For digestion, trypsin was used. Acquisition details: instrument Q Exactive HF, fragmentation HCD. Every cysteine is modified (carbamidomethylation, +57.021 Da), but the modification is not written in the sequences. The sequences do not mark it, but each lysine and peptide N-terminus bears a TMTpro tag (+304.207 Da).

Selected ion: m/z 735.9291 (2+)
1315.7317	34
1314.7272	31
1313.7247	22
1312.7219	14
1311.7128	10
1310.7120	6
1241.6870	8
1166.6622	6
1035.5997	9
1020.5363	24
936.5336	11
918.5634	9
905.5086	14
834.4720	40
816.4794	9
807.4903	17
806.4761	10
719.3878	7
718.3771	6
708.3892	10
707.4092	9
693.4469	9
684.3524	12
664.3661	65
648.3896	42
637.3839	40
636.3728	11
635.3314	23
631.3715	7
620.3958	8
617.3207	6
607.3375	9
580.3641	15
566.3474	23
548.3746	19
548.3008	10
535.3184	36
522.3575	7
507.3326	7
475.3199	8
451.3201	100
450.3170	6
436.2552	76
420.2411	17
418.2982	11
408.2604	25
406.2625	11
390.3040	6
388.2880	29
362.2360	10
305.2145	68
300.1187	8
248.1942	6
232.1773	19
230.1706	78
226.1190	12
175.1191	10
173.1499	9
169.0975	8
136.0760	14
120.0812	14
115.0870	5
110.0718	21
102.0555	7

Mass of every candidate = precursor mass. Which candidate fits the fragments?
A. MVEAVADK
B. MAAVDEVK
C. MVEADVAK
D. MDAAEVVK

A; MVEAVADK. Totals of matched b and y ions: 12 for A, 4 for B, 9 for C and 4 for D.

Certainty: firm
Ions assigned: 451.3201 y1, 436.2552 b1, 305.2145 whole tag, 664.3661 b3, 834.4720 b5, 637.3839 y3, 535.3184 b2, 408.2604 a1, 1020.5363 b7, 566.3474 y2, 807.4903 y5, 905.5086 b6, 636.3728 a3, 936.5336 y6, 806.4761 a5, 1035.5997 y7, 507.3326 a2, 102.0555 immonium E